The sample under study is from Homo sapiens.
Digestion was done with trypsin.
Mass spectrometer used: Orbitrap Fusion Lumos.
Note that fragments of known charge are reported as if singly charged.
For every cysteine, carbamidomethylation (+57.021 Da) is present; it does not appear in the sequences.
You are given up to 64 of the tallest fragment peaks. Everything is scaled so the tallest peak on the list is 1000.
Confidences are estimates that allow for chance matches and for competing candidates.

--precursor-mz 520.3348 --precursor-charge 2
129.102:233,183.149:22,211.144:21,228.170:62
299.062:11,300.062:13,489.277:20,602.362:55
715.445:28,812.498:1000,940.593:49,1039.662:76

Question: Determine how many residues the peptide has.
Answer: Residue count: 9.

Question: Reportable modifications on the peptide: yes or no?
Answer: None to report.

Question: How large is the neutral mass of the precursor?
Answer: Multiplying (m/z − 1.00728) by 2 gives a neutral mass of 1038.655 Da.

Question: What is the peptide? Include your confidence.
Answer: VKPLLQVSR
ID confidence: 0.98

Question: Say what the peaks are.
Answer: 211.144 [b2-NH3], 228.170 [b2], 489.277 [y4], 602.362 [y5], 715.445 [y6], 812.498 [y7], 940.593 [y8], 1039.662 [p]

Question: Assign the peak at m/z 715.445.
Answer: The ion observed at m/z 715.445 is y6. It represents the last 6 residues (LLQVSR), charge 1+.

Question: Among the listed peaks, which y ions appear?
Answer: y4, y5, y6, y7 and y8.

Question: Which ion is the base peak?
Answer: m/z 812.498 is assigned as y7, that is, the last 7 residues (PLLQVSR), charge 1+.

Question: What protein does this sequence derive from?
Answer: Myosin-9 (MYH9, P35579), residues 834 to 842.